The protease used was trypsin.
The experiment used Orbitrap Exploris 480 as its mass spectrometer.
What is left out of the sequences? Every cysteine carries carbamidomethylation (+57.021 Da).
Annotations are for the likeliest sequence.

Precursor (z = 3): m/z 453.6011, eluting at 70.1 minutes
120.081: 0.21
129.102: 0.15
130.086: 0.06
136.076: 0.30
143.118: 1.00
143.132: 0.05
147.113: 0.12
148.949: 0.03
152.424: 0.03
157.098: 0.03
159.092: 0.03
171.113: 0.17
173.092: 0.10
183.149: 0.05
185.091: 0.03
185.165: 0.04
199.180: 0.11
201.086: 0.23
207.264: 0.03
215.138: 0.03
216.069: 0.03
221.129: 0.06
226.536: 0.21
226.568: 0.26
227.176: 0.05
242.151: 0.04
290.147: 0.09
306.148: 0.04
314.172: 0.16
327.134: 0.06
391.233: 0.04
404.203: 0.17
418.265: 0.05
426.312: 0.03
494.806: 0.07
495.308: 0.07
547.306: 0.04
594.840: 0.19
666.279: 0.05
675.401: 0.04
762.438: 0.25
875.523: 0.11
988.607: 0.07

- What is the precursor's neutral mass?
  1357.781 Da, i.e. (m/z − 1.00728) × 3.

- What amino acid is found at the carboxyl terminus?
  The residue is lysine (K).

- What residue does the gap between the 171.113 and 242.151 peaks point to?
  The two peaks differ by 71.038; this matches alanine (A), residue mass 71.037.

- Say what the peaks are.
  y1 +K: 147.113
y4 +TGI: 418.265
y5 +E: 547.306
y6 +K: 675.401
y7 +S: 762.438
y8 +L: 875.523
y9 +L: 988.607
y9++: 494.806
y11++ +AE: 594.840
b2 +GI: 171.113
b3 +A: 242.151
y1-H2O: 129.102
y1-NH3: 130.086
a2: 143.118
internal AE-CO: 173.092
internal LL-CO: 199.180
internal AE: 201.086
internal LL: 227.176
internal IAE: 314.172
y9++ 13C: 495.308

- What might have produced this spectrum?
  GIAELLSKETGIK - very strong

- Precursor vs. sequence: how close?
  Computed m/z 453.6012, giving -0.2 ppm error.

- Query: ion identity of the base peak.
  The peak at m/z 143.118 is assigned to a2, which represents the first 2 residues (GI), charge 1+, minus CO.